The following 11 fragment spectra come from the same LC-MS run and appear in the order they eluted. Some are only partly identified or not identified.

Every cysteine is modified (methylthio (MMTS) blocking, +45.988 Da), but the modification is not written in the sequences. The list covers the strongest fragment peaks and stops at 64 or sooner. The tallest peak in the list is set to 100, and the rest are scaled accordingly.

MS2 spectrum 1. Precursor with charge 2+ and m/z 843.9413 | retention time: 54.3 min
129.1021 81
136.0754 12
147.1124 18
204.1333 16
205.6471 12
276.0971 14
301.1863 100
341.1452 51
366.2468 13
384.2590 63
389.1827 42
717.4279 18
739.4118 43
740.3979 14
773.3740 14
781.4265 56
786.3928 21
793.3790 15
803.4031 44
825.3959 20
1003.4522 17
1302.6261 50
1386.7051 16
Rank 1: ALKAPQHFYNSQPGK isolated at M+1
Estimated probability: 90%
Mods: none | Share of listed intensity explained: 49% | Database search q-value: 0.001
Fragment annotation:
129.1021 81 y1-H2O
136.0754 12 immonium Y
147.1124 18 y1
204.1333 16 y2
205.6471 12 ?
276.0971 14 ?
301.1863 100 y3
341.1452 51 ?
366.2468 13 b4-H2O
384.2590 63 b4
389.1827 42 ?
717.4279 18 ?
739.4118 43 ?
740.3979 14 ?
773.3740 14 ?
781.4265 56 ?
786.3928 21 ?
793.3790 15 y7
803.4031 44 ?
825.3959 20 ?
1003.4522 17 ?
1302.6261 50 y11
1386.7051 16 ?

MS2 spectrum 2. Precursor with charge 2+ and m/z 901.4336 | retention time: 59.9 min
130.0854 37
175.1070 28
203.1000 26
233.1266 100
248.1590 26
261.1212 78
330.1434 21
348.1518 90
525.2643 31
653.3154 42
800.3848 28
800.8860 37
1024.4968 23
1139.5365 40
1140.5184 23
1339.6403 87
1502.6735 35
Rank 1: TTPYSIDEK[+114.0429]QYNTK
Estimated probability: 90%
Mods: a diglycine remnant of ubiquitin on K9 | Share of listed intensity explained: 97% | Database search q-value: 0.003
Fragment annotation:
130.0854 37 y1-NH3
175.1070 28 a2
203.1000 26 b2
233.1266 100 internal PY-CO
248.1590 26 y2
261.1212 78 internal PY
330.1434 21 internal PYS-H2O
348.1518 90 internal PYS
525.2643 31 y4
653.3154 42 y5
800.3848 28 y12++
800.8860 37 y12++ 13C
1024.4968 23 y7
1139.5365 40 y8
1140.5184 23 ?
1339.6403 87 y10
1502.6735 35 y11

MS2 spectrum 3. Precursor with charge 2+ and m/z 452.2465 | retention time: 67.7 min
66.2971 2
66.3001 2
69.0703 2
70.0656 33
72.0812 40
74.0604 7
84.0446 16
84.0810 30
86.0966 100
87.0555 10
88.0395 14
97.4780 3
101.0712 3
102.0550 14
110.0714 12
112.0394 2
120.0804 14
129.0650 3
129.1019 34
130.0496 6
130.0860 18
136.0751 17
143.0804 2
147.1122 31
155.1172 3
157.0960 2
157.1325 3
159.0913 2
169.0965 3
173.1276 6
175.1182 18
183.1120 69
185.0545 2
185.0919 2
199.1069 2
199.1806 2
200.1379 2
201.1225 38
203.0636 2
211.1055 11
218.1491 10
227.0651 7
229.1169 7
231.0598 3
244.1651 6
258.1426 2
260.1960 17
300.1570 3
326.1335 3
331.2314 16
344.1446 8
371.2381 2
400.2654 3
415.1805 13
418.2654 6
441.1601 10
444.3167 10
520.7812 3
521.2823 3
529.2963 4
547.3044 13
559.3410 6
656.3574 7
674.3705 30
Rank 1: EVDDLALK isolated at M+1
Estimated probability: 99%
Mods: none | Share of listed intensity explained: 62% | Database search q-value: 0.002
Fragment annotation:
66.2971 2 ?
66.3001 2 ?
69.0703 2 ?
70.0656 33 ?
72.0812 40 immonium V
74.0604 7 ?
84.0446 16 immonium E-H2O
84.0810 30 immonium K-NH3
86.0966 100 immonium L/I
87.0555 10 ?
88.0395 14 immonium D
97.4780 3 ?
101.0712 3 ?
102.0550 14 a1
110.0714 12 ?
112.0394 2 ?
120.0804 14 ?
129.0650 3 ?
129.1019 34 y1-H2O
130.0496 6 ?
130.0860 18 y1-NH3
136.0751 17 ?
143.0804 2 ?
147.1122 31 y1
155.1172 3 ?
157.0960 2 ?
157.1325 3 ?
159.0913 2 ?
169.0965 3 ?
173.1276 6 ?
175.1182 18 ?
183.1120 69 ?
185.0545 2 ?
185.0919 2 ?
199.1069 2 ?
199.1806 2 ?
200.1379 2 ?
201.1225 38 a2
203.0636 2 internal DD-CO
211.1055 11 b2-H2O
218.1491 10 ?
227.0651 7 ?
229.1169 7 b2
231.0598 3 internal DD
244.1651 6 ?
258.1426 2 ?
260.1960 17 y2
300.1570 3 internal DLA
326.1335 3 b3-H2O
331.2314 16 y3
344.1446 8 b3
371.2381 2 ?
400.2654 3 ?
415.1805 13 internal DDLA
418.2654 6 ?
441.1601 10 b4-H2O
444.3167 10 y4
520.7812 3 ?
521.2823 3 ?
529.2963 4 ?
547.3044 13 ?
559.3410 6 y5
656.3574 7 y6-H2O
674.3705 30 y6

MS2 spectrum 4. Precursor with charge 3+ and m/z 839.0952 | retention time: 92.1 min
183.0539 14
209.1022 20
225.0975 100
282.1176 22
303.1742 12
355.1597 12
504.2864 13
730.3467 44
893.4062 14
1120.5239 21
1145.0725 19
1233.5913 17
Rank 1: SHGLSPNLLHSHIQVYPEGSGQR isolated at M+2
Estimated probability: 90%
Mods: none | Share of listed intensity explained: 81% | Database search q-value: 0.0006
Fragment annotation:
183.0539 14 ?
209.1022 20 ?
225.0975 100 b2
282.1176 22 b3
303.1742 12 y2
355.1597 12 ?
504.2864 13 ?
730.3467 44 y7
893.4062 14 y8
1120.5239 21 y10
1145.0725 19 y21++
1233.5913 17 y11

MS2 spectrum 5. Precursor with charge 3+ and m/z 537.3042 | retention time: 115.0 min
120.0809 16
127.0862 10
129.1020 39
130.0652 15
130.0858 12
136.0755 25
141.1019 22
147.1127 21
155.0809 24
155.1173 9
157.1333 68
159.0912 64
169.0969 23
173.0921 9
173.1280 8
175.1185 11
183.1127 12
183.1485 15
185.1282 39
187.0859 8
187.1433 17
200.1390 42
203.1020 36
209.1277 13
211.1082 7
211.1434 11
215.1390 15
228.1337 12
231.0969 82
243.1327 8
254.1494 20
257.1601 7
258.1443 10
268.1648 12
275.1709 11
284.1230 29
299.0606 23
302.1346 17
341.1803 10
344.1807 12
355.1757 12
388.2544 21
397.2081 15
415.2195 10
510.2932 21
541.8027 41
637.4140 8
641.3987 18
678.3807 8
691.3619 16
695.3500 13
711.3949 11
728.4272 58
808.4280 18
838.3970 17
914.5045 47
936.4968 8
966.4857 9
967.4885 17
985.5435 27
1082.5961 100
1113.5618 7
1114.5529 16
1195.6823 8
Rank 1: not identified

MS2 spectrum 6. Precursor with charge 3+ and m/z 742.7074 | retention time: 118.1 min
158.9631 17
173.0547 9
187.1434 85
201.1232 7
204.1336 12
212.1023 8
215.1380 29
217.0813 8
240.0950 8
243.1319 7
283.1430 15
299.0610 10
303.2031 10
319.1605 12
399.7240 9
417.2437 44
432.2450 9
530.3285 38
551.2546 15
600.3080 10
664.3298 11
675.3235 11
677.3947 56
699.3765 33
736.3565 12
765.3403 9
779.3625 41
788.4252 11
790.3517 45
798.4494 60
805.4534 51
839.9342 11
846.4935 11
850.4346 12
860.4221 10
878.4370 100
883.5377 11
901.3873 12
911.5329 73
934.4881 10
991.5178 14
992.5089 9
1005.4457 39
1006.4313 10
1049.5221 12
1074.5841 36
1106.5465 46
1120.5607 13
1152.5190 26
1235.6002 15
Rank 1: RPSTASVVLYFSQN[+0.9840]GGEIDGK
Estimated probability: 95%
Mods: deamidation on N14 | Share of listed intensity explained: 34% | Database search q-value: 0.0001
Fragment annotation:
158.9631 17 ?
173.0547 9 ?
187.1434 85 ?
201.1232 7 ?
204.1336 12 y2
212.1023 8 ?
215.1380 29 ?
217.0813 8 ?
240.0950 8 ?
243.1319 7 ?
283.1430 15 ?
299.0610 10 ?
303.2031 10 ?
319.1605 12 y3
399.7240 9 b8++
417.2437 44 ?
432.2450 9 y4
530.3285 38 ?
551.2546 15 ?
600.3080 10 b6
664.3298 11 ?
675.3235 11 y7
677.3947 56 ?
699.3765 33 b7
736.3565 12 ?
765.3403 9 ?
779.3625 41 ?
788.4252 11 ?
790.3517 45 y8
798.4494 60 b8
805.4534 51 ?
839.9342 11 ?
846.4935 11 ?
850.4346 12 ?
860.4221 10 ?
878.4370 100 ?
883.5377 11 a9
901.3873 12 y9-NH3
911.5329 73 b9
934.4881 10 ?
991.5178 14 ?
992.5089 9 ?
1005.4457 39 y10
1006.4313 10 ?
1049.5221 12 ?
1074.5841 36 b10
1106.5465 46 ?
1120.5607 13 ?
1152.5190 26 y11
1235.6002 15 ?

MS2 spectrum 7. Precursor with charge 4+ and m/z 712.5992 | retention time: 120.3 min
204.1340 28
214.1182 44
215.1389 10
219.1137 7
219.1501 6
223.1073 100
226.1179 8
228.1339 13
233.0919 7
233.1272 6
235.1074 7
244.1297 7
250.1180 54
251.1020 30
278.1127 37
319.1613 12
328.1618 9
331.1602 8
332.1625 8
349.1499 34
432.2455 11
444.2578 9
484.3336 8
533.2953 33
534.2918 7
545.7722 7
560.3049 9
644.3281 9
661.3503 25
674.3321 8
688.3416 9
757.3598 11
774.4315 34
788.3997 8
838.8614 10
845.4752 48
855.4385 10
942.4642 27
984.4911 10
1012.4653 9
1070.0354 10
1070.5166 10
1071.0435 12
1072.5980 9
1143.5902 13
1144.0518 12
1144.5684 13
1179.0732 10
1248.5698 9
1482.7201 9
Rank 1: NVNYAFVEYHQSHDANIALQTLN[+0.9840]GK
Estimated probability: 99%
Mods: deamidation on N23 | Share of listed intensity explained: 37% | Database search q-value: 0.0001
Fragment annotation:
204.1340 28 y2
214.1182 44 b2
215.1389 10 ?
219.1137 7 ?
219.1501 6 ?
223.1073 100 ?
226.1179 8 ?
228.1339 13 ?
233.0919 7 ?
233.1272 6 ?
235.1074 7 ?
244.1297 7 ?
250.1180 54 ?
251.1020 30 ?
278.1127 37 ?
319.1613 12 y3
328.1618 9 b3
331.1602 8 ?
332.1625 8 ?
349.1499 34 internal NYA
432.2455 11 y4
444.2578 9 ?
484.3336 8 ?
533.2953 33 y5
534.2918 7 ?
545.7722 7 ?
560.3049 9 ?
644.3281 9 y6-NH3
661.3503 25 y6
674.3321 8 ?
688.3416 9 ?
757.3598 11 ?
774.4315 34 y7
788.3997 8 ?
838.8614 10 ?
845.4752 48 y8
855.4385 10 ?
942.4642 27 ?
984.4911 10 ?
1012.4653 9 ?
1070.0354 10 y19++
1070.5166 10 ?
1071.0435 12 ?
1072.5980 9 y10
1143.5902 13 ?
1144.0518 12 ?
1144.5684 13 ?
1179.0732 10 y21++
1248.5698 9 ?
1482.7201 9 ?

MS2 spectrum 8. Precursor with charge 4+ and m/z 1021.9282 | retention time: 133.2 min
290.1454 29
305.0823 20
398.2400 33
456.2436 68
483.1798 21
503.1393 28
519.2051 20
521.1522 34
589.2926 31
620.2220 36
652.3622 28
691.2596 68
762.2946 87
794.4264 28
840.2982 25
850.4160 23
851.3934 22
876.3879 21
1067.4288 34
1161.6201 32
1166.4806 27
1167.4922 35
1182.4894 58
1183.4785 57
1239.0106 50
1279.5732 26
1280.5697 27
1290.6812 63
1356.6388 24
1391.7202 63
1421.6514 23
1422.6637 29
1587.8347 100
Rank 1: SSTENPFEENEENVITDYGDEHHTAEQEFDLADDR isolated at M+2
Estimated probability: 45%
Runners-up: SSTENPFEEN[+0.9840]EENVITDYGDEHHTAEQEFDLADDR isolated at M+1 (5%); SSTENPFEENEEN[+0.9840]VITDYGDEHHTAEQEFDLADDR isolated at M+1 (5%)
Deamidation and a 13C precursor both add about 1 Da.
Fragment annotation, assuming the first:
290.1454 29 y2
305.0823 20 ?
398.2400 33 ?
456.2436 68 ?
483.1798 21 ?
503.1393 28 ?
519.2051 20 b5
521.1522 34 ?
589.2926 31 y5
620.2220 36 ?
652.3622 28 ?
691.2596 68 ?
762.2946 87 ?
794.4264 28 ?
840.2982 25 ?
850.4160 23 ?
851.3934 22 y7
876.3879 21 ?
1067.4288 34 ?
1161.6201 32 ?
1166.4806 27 ?
1167.4922 35 ?
1182.4894 58 y20++
1183.4785 57 ?
1239.0106 50 y21++
1279.5732 26 y22-H2O++
1280.5697 27 ?
1290.6812 63 ?
1356.6388 24 ?
1391.7202 63 ?
1421.6514 23 ?
1422.6637 29 ?
1587.8347 100 ?

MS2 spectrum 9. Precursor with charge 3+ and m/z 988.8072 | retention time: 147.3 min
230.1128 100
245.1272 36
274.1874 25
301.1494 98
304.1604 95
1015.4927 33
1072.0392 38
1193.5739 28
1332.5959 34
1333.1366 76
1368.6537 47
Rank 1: TQAFMDQLQEENNIRPIFIAAN[+0.9840]DER
Estimated probability: 30%
Runners-up: TQAFMDQLQEEN[+0.9840]NIRPIFIAANDER (25%); TQAFMDQLQEENN[+0.9840]IRPIFIAANDER (25%); TQAFMDQLQ[+0.9840]EENNIRPIFIAANDER (5%)
The site of the modification is ambiguous.
Fragment annotation, assuming the first:
230.1128 100 b2
245.1272 36 ?
274.1874 25 ?
301.1494 98 b3
304.1604 95 y2
1015.4927 33 y17++
1072.0392 38 y18++
1193.5739 28 y20++
1332.5959 34 ?
1333.1366 76 ?
1368.6537 47 ?

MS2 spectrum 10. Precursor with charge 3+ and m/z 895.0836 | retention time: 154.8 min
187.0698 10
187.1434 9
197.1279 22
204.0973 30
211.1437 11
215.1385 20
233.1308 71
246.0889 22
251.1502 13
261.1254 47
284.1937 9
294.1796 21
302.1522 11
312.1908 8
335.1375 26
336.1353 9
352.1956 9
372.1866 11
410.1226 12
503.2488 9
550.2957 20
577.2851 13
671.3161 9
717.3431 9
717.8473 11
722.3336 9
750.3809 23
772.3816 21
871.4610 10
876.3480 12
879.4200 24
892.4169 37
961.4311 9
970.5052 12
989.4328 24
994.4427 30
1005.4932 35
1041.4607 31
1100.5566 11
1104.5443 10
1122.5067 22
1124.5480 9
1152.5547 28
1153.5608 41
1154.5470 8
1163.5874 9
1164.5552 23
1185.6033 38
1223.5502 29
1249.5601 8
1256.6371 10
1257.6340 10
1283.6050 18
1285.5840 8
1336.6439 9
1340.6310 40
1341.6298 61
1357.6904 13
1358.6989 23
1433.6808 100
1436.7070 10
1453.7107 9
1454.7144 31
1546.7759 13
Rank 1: M[+15.9949]LCVFNTHQIPLTQDEAEFLDR isolated at M+1
Estimated probability: 98%
Mods: oxidation on M1 | Share of listed intensity explained: 39% | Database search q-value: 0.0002
Fragment annotation:
187.0698 10 ?
187.1434 9 ?
197.1279 22 b2-CH4SO
204.0973 30 ?
211.1437 11 ?
215.1385 20 ?
233.1308 71 a2
246.0889 22 ?
251.1502 13 ?
261.1254 47 b2
284.1937 9 ?
294.1796 21 internal PLT-H2O
302.1522 11 ?
312.1908 8 internal PLT
335.1375 26 ?
336.1353 9 ?
352.1956 9 ?
372.1866 11 ?
410.1226 12 b3
503.2488 9 ?
550.2957 20 y4
577.2851 13 ?
671.3161 9 ?
717.3431 9 y12++
717.8473 11 y12++ 13C
722.3336 9 ?
750.3809 23 y6
772.3816 21 ?
871.4610 10 ?
876.3480 12 ?
879.4200 24 y7
892.4169 37 ?
961.4311 9 ?
970.5052 12 ?
989.4328 24 ?
994.4427 30 y8
1005.4932 35 y17-NH3++
1041.4607 31 ?
1100.5566 11 ?
1104.5443 10 ?
1122.5067 22 y9
1124.5480 9 ?
1152.5547 28 ?
1153.5608 41 ?
1154.5470 8 ?
1163.5874 9 ?
1164.5552 23 ?
1185.6033 38 ?
1223.5502 29 y10
1249.5601 8 b10
1256.6371 10 ?
1257.6340 10 ?
1283.6050 18 ?
1285.5840 8 ?
1336.6439 9 y11
1340.6310 40 ?
1341.6298 61 ?
1357.6904 13 ?
1358.6989 23 ?
1433.6808 100 y12
1436.7070 10 ?
1453.7107 9 ?
1454.7144 31 ?
1546.7759 13 y13

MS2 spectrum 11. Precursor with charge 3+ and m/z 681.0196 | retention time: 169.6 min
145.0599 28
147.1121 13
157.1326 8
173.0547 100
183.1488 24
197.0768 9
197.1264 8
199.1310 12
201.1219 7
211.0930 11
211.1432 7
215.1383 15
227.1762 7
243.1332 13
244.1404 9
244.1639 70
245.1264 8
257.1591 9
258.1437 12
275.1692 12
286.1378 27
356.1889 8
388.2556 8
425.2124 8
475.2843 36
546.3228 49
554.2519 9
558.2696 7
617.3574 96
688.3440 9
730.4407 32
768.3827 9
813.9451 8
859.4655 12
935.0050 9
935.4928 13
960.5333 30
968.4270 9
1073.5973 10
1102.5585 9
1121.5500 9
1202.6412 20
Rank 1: [+43.0058]-ELESSIHELTEIAASLQK
Estimated probability: 90%
Mods: carbamylation on the N-terminus | Share of listed intensity explained: 67% | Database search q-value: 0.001
Fragment annotation:
145.0599 28 a1
147.1121 13 y1
157.1326 8 ?
173.0547 100 b1
183.1488 24 ?
197.0768 9 ?
197.1264 8 internal LT-H2O
199.1310 12 ?
201.1219 7 internal SI
211.0930 11 ?
211.1432 7 ?
215.1383 15 internal LT
227.1762 7 ?
243.1332 13 internal LE
244.1404 9 ?
244.1639 70 ?
245.1264 8 ?
257.1591 9 y2-H2O
258.1437 12 a2
275.1692 12 y2
286.1378 27 b2
356.1889 8 ?
388.2556 8 y3
425.2124 8 internal SSIH
475.2843 36 y4
546.3228 49 y5
554.2519 9 ?
558.2696 7 ?
617.3574 96 y6
688.3440 9 ?
730.4407 32 y7
768.3827 9 ?
813.9451 8 ?
859.4655 12 ?
935.0050 9 y17++
935.4928 13 ?
960.5333 30 y9
968.4270 9 b8
1073.5973 10 ?
1102.5585 9 ?
1121.5500 9 ?
1202.6412 20 y11

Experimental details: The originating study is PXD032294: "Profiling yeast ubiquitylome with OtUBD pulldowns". Organism(s): Saccharomyces cerevisiae. Recorded for this sample: material: whole cell lysate, affinity pulldown eluate; medium: YPD; time: mid-exponential phase. Digestion: trypsin. Which instrument? Q Exactive.